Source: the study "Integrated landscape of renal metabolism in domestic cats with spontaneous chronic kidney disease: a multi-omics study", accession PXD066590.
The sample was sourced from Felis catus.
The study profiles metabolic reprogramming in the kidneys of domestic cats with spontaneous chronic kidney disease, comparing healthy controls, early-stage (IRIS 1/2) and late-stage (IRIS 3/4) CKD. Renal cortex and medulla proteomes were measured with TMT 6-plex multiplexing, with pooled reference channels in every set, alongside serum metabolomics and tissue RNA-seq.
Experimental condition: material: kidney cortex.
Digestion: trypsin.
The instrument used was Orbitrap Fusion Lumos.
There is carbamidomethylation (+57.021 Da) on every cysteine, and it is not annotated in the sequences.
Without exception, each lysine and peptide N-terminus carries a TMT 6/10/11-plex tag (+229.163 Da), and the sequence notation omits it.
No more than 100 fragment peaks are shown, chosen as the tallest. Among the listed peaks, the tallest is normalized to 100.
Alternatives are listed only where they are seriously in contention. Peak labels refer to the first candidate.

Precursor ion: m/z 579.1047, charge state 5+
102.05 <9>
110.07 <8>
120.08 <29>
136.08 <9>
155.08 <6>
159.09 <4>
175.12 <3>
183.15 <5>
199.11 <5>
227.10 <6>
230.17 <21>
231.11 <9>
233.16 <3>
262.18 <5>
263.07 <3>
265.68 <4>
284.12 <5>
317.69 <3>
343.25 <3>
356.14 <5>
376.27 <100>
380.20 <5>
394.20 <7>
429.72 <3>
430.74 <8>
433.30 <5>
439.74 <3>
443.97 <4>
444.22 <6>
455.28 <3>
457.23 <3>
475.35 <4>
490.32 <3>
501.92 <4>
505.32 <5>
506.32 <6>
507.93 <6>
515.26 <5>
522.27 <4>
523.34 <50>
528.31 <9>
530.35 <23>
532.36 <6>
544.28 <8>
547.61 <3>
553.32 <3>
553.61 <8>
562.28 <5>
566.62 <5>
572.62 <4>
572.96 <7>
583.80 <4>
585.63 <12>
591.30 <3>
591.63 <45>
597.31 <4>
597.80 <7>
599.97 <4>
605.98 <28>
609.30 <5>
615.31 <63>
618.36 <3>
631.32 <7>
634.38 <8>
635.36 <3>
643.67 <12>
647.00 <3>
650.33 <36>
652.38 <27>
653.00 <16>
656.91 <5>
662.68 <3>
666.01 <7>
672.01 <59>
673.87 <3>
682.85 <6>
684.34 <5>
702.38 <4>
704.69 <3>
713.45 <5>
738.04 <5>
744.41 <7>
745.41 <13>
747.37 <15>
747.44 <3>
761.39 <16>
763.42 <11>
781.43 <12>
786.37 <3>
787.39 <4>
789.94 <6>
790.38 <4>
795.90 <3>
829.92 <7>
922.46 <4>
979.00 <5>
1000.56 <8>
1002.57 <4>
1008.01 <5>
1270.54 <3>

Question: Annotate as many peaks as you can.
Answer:
y1 376.27
y2 523.34
y2++ 262.18
y3 652.38
y4 781.43
y5++ 439.74
b4 650.33
b5 787.39
b5++ 394.20
b9++ 761.39
b9+++ 507.93
b10++ 829.92
b10+++ 553.61
b11+++ 572.62
b12+++ 591.63
b13++ 922.46
b13+++ 615.31
b14++ 979.00
b14+++ 653.00
b15+++ 672.01
b17+++ 747.37
b18+++ 790.38
y2-NH3 506.32
y3-H2O 634.38
y3-NH3 635.36
y3-H2O++ 317.69
y4-H2O 763.42
y5-H2O++ 430.74
int GP 155.08
int PE-CO 199.11
int PE 227.10
int GPE 284.12
int PEE 356.14
immonium E 102.05
immonium H 110.07
immonium F 120.08
cleaved tag 230.17
b11+++ 13C 572.96

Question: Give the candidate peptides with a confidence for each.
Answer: ASFN(+0.98)HFDKDHGGALGPEEFK
Certainty: probable

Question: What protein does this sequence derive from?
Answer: Actinin alpha 4 (ACTN4, A0ABI8AA22), residues 885 to 904.

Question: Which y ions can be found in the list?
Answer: y1, y2, y3, y4 and y5.